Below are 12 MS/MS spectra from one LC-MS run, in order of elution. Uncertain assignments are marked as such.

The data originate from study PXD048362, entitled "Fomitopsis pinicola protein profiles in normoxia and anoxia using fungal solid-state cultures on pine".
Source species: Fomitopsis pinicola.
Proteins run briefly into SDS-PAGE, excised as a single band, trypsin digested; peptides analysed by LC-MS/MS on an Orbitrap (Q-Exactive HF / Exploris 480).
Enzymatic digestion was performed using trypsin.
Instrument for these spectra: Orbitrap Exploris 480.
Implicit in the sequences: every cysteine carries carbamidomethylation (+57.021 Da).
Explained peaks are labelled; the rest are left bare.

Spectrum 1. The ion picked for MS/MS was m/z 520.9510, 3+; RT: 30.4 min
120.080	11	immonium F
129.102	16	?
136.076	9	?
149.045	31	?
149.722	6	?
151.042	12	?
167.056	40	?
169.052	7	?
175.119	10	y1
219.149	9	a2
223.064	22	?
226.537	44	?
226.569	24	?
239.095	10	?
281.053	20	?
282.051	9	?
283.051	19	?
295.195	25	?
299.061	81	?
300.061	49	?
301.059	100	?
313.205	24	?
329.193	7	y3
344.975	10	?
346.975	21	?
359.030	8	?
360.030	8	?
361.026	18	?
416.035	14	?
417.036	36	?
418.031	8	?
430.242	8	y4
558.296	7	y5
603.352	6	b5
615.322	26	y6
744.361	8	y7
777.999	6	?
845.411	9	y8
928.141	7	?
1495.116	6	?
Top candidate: FVKEVITEGQTGPR (confidence 90%)
Formula: C69H113N19O22; Theoretical neutral mass: 1559.8308 Da; Stretches of unproven order: F1-V5, G12-P13

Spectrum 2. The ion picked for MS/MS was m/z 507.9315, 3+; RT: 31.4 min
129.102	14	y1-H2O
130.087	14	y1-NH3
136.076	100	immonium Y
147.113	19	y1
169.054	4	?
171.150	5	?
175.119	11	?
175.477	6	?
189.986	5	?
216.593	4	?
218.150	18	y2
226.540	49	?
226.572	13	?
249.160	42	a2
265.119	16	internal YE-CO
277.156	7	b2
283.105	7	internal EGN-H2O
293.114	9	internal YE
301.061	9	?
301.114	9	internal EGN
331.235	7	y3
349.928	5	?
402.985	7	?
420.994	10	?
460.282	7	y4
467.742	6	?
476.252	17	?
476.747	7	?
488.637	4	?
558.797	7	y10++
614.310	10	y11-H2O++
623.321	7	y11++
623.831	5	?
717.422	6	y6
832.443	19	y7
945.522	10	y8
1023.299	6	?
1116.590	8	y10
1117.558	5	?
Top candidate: LYEGNLDEKEIAK (confidence 99%)
Formula: C67H108N16O24; Theoretical neutral mass: 1520.7722 Da; Stretches of unproven order: L1-Y2, G4-N5, E8-K9

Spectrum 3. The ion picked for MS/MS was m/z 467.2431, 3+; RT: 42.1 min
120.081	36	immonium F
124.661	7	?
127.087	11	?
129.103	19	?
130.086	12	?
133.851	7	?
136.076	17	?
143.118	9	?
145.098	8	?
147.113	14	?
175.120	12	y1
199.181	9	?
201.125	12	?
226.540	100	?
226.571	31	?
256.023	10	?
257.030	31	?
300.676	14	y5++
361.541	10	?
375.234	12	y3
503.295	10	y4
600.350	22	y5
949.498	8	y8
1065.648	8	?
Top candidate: IEAHMFAPQSIR (confidence 90%)
Formula: C62H98N18O17S; Theoretical neutral mass: 1398.7078 Da; Stretches of unproven order: I1-H4, M5-A7, S10-I11

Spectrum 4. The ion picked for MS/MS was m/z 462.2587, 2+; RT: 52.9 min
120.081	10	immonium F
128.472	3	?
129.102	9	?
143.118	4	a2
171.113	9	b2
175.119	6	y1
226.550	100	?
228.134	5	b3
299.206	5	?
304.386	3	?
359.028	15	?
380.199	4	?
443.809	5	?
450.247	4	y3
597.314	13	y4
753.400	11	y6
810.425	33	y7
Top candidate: IGGVFFQR (confidence 99%)
Formula: C44H66N12O10; Theoretical neutral mass: 922.5025 Da; Stretches of unproven order: F6-Q7

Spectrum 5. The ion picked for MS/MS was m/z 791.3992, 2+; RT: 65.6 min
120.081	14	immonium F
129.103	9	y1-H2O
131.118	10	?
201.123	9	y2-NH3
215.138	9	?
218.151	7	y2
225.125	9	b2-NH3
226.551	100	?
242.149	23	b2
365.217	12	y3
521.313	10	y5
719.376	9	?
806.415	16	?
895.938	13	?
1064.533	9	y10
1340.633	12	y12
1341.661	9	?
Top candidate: IQFENNSDIGVFAK (confidence 90%)
Formula: C71H108N18O23; Theoretical neutral mass: 1580.7835 Da; Stretches of unproven order: I1-Q2, F3-E4, N5-I9, G10-V11, A13-K14

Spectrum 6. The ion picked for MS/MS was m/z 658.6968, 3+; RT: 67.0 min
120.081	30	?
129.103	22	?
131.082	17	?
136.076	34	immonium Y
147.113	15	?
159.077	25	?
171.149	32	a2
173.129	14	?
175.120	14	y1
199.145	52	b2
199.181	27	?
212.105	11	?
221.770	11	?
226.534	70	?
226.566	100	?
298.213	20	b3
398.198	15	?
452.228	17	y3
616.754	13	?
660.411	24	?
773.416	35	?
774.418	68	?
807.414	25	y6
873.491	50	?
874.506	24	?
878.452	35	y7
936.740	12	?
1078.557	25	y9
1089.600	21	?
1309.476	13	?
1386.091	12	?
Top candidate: VVVVGAGSGGLTVANQIYNR (confidence 90%)
Formula: C86H144N26O27; Theoretical neutral mass: 1973.0694 Da; Stretches of unproven order: V4-L11, T12-V13, N15-I17, Y18-N19

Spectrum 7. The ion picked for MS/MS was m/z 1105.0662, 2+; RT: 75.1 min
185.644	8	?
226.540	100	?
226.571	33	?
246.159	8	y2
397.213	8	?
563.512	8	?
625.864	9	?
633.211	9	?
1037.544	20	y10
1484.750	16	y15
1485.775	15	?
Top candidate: LSPLADQGGYAVASNYGSLVAR (confidence 60%)

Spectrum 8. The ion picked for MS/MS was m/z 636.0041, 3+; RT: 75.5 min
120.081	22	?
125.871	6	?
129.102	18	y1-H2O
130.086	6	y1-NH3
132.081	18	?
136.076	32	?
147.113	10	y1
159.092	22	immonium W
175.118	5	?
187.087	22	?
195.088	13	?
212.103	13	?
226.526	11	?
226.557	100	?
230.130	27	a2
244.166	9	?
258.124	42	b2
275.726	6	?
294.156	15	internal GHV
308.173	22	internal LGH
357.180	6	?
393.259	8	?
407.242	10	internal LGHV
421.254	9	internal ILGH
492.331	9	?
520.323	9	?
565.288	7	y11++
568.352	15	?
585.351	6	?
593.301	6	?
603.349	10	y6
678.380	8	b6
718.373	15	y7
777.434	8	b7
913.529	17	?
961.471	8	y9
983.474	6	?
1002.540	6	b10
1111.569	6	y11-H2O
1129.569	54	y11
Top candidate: AWILGHVPAGWDGTNALK (confidence 90%)
Formula: C89H132N24O23; Theoretical neutral mass: 1904.9897 Da; Stretches of unproven order: A1-W2, I3-H6, P8-A9, G13-L17

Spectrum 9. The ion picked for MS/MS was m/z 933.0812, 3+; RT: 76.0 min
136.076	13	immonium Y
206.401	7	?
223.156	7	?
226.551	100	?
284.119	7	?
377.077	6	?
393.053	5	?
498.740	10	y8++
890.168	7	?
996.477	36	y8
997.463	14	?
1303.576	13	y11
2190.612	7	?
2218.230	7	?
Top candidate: GAGLGGWM(ox)NMENFISGYPGCEHQIR (confidence 30%) / GAGLGGWMNM(ox)ENFISGYPGCEHQIR (confidence 30%)

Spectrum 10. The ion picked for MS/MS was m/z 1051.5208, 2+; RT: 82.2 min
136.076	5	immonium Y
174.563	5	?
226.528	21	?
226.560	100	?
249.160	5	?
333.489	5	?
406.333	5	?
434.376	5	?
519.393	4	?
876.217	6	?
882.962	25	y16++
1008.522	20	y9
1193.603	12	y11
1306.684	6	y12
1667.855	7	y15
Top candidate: SYSPPYTLGQPYVNFGVGR (confidence 90%)
Formula: C98H140N24O28; Theoretical neutral mass: 2101.0269 Da; Stretches of unproven order: S1-S3, P5-T7, G9-Q10, P11-R19

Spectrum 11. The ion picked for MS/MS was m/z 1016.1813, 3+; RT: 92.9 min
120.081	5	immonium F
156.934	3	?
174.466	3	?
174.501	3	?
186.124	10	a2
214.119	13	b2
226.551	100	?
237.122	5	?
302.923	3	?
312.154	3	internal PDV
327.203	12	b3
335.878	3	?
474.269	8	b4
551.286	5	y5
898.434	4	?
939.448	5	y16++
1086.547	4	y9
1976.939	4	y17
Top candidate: NVLFVIATPDVYKSPNSDCYIVFGEAK (confidence 90%)
Formula: C140H212N32O42S; Theoretical neutral mass: 3045.5158 Da; Stretches of unproven order: N1-V2, V5-D10, Y12-D18, C19-V22, F23-K27

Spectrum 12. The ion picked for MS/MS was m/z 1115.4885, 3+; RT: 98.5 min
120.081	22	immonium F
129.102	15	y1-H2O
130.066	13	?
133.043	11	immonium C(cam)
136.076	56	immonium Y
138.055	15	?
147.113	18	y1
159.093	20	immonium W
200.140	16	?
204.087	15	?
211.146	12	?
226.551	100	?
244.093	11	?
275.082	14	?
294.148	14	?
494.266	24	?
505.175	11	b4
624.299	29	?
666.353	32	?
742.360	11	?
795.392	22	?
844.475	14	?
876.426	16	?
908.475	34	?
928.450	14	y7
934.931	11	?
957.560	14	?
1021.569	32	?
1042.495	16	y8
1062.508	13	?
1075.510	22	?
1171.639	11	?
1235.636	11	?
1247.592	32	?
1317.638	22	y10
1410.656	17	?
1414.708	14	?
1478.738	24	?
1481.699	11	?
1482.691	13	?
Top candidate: TCQDYPGSFQNEALDAETFQNWGFDYLK (confidence 60%)